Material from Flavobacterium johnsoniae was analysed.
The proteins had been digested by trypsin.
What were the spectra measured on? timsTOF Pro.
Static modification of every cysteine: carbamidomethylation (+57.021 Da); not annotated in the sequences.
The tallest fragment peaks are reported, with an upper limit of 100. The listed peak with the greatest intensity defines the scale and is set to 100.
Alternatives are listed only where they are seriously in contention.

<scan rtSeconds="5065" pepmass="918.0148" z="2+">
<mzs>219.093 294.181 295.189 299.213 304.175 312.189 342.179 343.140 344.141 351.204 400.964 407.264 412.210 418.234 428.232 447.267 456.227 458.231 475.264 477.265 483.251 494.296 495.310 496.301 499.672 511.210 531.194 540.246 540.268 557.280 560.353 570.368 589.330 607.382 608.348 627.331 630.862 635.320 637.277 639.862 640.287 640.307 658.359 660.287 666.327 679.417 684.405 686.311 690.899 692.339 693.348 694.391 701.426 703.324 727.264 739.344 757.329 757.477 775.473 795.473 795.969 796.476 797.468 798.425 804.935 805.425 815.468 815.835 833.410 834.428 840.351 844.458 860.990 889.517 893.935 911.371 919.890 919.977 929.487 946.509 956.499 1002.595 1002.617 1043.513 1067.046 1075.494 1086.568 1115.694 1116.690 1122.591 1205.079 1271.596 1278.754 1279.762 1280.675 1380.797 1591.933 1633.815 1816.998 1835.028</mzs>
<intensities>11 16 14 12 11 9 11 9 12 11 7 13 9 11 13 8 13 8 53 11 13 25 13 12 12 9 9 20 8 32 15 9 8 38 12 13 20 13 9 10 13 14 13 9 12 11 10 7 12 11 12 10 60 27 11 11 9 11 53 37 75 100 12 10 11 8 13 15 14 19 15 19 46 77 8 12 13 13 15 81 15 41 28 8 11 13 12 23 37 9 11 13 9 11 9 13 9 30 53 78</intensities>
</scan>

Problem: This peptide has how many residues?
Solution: The peptide has 16 residues.

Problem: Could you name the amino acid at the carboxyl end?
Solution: Lysine (K).

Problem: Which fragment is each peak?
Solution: 294.181 y2, 343.140 b3, 407.264 y3, 428.232 a4, 456.227 b4, 477.265 y4-17, 494.296 y4, 540.246 b5-17, 557.280 b5, 607.382 y5, 630.862 y11-18^2, 701.426 PITYLI internal, 703.324 b6-17, 775.473 y7, 795.473 y14^2, 805.425 a7, 833.410 b7, 860.990 y15^2, 889.517 y8, 929.487 b8-17, 946.509 b8, 1002.595 y9, 1043.513 b9-17, 1115.694 y10, 1278.754 y11, 1279.762 y11 13C

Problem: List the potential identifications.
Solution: NMPITYLINPAISIFK (confidence 0.99)

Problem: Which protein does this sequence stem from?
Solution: DUF4403 family protein (SAMN05444388_101247, A0A1M5G568), residues 175 to 190.

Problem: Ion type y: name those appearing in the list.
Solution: y2, y3, y4, y5, y7, y8, y9, y10, y11, y14 and y15.